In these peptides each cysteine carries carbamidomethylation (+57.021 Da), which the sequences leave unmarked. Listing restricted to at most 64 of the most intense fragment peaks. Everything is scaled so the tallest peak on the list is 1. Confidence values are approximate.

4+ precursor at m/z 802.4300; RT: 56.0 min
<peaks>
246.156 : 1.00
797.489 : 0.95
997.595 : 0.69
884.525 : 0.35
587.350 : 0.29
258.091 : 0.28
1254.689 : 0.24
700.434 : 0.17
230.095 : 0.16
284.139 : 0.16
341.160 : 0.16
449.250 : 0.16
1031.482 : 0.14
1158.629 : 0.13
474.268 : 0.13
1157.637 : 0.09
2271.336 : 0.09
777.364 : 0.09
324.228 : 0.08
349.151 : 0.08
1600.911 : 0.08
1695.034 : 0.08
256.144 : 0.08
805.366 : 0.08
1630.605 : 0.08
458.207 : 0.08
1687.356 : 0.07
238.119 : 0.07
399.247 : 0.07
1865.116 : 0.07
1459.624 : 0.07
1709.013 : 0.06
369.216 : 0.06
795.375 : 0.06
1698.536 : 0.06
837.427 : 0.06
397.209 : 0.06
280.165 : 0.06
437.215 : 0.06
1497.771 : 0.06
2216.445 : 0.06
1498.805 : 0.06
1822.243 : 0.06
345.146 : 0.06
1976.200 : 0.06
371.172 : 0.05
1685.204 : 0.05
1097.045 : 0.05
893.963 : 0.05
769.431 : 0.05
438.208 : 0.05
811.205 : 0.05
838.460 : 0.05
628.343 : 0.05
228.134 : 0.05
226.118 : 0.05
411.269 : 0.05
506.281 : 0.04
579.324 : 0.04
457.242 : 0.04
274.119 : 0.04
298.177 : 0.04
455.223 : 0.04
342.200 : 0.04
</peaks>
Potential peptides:
- QAPSAPWGPPAGPLHVQLFPCLSPLLLDAR with an M+1 precursor: 0.90
Mods: only the fixed ones
Molecular formula: C149H229N39O38S
Calculated mass: 3204.6906 Da
Precursor neutral mass: 3205.691 Da (M+1 peak)
Order not shown by the fragments: Q1-A5, P6-G8, P9-F19, L27-D28, A29-R30
Peak assignments:
246.16	y2
797.49	y7
997.60	y9
884.53	y8
587.35	y5
258.09	int(PC)
1254.69	y11
700.43	y6
230.10	int(PC-CO)
284.14	int(PW)
341.16	int(PWG)
474.27	y4
1157.64	y10
777.36	b8-H2O
324.23	int(PLL)
256.14	int(PW-CO)
458.21	int(PCLS)
399.25	y7(2+)
795.38	b8
837.43	b17-H2O(2+)
280.17	int(LSP-H2O)
437.22	b5-H2O
371.17	int(PCL)
893.96	b18-H2O(2+)
228.13	int(VQ)
226.12	int(PAG)
579.32	y10(2+)
457.24	y4-NH3
298.18	int(LSP)
455.22	b5
342.20	int(LLD)

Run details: In terms of species, the sample is from Homo sapiens. Experimental condition: health: Merkel cell carcinoma; material: extracellular vesicles (exosomes) from cell culture; strain: MCC13. Digestion: trypsin. Dissociation method: HCD.